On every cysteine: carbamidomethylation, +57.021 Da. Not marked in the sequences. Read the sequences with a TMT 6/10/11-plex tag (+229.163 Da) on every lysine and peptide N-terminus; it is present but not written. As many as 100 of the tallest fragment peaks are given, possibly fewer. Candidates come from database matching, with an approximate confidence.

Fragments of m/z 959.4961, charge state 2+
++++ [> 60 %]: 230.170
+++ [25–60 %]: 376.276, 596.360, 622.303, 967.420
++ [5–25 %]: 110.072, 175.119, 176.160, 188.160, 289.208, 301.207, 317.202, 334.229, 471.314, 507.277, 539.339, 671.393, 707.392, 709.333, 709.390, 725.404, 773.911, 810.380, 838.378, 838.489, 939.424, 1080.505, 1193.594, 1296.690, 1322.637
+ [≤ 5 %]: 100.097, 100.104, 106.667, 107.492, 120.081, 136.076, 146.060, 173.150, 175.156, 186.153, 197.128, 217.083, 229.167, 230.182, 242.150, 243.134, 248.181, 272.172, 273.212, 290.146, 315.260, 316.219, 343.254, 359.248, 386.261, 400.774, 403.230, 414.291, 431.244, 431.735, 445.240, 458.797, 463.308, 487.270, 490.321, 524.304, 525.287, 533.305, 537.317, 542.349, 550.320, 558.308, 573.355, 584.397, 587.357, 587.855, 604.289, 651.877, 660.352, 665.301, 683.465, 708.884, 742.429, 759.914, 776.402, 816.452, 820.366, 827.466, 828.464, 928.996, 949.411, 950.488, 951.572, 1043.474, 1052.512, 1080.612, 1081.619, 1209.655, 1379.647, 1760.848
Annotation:
136.076: immonium Y
217.083: int SE
230.170: cleaved tag
243.134: int EI
289.208: a1+
317.202: b1+
359.248: y1-NH3+
376.276: y1+
507.277: b2+
539.339: y2+
596.360: y3+
604.289: b3-H2O+
622.303: b3+
707.392: y4-H2O+
709.333: b4+
725.404: y4+
810.380: a5+
820.366: b5-H2O+
838.378: b5+
838.489: y5+
939.424: a6+
949.411: b6-H2O+
950.488: p-H2O++
951.572: y6+
967.420: b6+
1052.512: a7+
1080.505: b7+
1080.612: y7+
1081.619: y7+ isotope
1193.594: b8+
1209.655: y8+
1296.690: y9+
1322.637: b9+
1379.647: b10+
Interpretation: SW(+3.99)DSEEILEGYK [fairly high, 90%]
Modifications: oxidation to kynurenine on W2; Calculated mass: 1916.9773 Da; Error: +0.2 ppm; Backbone bonds with an ion: 11 of 11; Protein's organism: Mus musculus; Stretches of unproven order: none

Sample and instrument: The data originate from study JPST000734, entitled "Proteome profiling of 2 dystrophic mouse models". Source species: Mus musculus. Conditions of this sample: strain: C57BL/6 background; material: tibialis anterior muscle; health: mixed: healthy and Duchenne muscular dystrophy models; time: 16 weeks of age; multiplexed genotypes: wild type, mdx, mdx52 (3 mice each); fraction: IEF fraction 19. Digestion enzyme: trypsin. Instrument: Q Exactive, HCD.